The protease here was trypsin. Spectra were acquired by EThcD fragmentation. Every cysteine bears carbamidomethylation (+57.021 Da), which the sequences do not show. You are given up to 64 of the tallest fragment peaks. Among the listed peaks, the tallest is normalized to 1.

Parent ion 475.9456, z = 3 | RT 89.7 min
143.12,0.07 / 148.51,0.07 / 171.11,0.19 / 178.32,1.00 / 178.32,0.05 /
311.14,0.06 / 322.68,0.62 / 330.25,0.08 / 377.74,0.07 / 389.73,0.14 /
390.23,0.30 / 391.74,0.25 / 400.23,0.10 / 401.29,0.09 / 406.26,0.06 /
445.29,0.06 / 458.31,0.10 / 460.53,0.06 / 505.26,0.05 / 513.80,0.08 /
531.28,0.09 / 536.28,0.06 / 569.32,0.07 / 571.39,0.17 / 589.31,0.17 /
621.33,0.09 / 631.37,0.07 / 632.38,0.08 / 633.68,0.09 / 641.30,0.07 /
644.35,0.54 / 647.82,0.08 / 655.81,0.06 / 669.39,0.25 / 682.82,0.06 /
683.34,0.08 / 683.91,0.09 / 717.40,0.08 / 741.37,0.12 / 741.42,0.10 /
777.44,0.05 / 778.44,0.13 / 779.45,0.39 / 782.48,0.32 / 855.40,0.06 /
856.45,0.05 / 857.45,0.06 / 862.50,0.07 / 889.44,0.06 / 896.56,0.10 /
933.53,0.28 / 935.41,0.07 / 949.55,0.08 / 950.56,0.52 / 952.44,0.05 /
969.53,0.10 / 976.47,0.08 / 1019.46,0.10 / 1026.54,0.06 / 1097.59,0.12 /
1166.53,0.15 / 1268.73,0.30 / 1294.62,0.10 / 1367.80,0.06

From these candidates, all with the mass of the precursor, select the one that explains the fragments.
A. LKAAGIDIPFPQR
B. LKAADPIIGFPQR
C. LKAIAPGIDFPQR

A, LKAAGIDIPFPQR. How many b, y, c and z ions does each candidate match? 19 for A, 10 for B and 7 for C.

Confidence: 99%
Labelled peaks: 400.23 -> y3, 644.35 -> y5, 322.68 -> y5++, 531.28 -> z4, 741.42 -> z6, 856.45 -> z7, 969.53 -> z8, 1026.54 -> z9, 1097.59 -> z10, 669.39 -> b7, 782.48 -> b8, 391.74 -> b8++, 513.80 -> b10++, 330.25 -> c3, 401.29 -> c4, 458.31 -> c5, 571.39 -> c6, 896.56 -> c9, 1268.73 -> c12, 857.45 -> z7+H, 862.50 -> b9-NH3